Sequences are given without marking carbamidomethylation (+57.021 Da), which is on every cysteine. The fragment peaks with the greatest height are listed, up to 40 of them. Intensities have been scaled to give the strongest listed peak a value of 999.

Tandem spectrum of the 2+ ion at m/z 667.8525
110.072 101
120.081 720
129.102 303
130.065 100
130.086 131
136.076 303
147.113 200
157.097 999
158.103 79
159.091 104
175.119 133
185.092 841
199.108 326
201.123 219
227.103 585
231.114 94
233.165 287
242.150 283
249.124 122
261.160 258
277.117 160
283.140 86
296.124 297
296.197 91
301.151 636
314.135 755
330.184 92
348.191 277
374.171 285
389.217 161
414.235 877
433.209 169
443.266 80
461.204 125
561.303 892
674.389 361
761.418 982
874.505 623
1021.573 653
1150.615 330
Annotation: 120.081 imm(F) | 129.102 y1-H2O | 130.086 y1-NH3 | 147.113 y1 | 157.097 a2 | 158.103 a2 iso1 | 185.092 b2 | 199.108 internal-PE-CO | 201.123 internal-LS | 227.103 internal-PE | 233.165 internal-FL-CO | 249.124 internal-EF-CO | 261.160 internal-FL | 277.117 internal-EF | 283.140 y3-H2O | 296.124 b3-H2O | 301.151 y3 | 314.135 b3 | 330.184 internal-FLS-H2O | 348.191 internal-FLS | 374.171 internal-PEF | 414.235 y4 | 433.209 a4 | 461.204 b4 | 561.303 y5 | 674.389 y6 | 761.418 y7 | 874.505 y8 | 1021.573 y9 | 1150.615 y10
Ranking: {"SPEFLSLFID(-18.01)GK": "high, 85%", "something unlisted": "very low, 15%"}
Calculated monoisotopic mass: 1333.6918 Da | Error: -1.0 ppm | Intensity explained: 90% | Cleavages seen: 9 of 11 | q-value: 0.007 | Order not fixed by the main ion series: S1-P2, D10-G11

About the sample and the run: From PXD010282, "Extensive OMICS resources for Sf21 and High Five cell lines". The study's record names Spodoptera frugiperda and Trichoplusia ni. Experimental condition: strain: Sf21; material: cells; extract: tryptic peptides, high pH reversed-phase prefractionated; method: MaxQuant Andromeda peak list, HCD FTMS. The proteins had been digested by trypsin. Note that fragments of known charge are reported as if singly charged.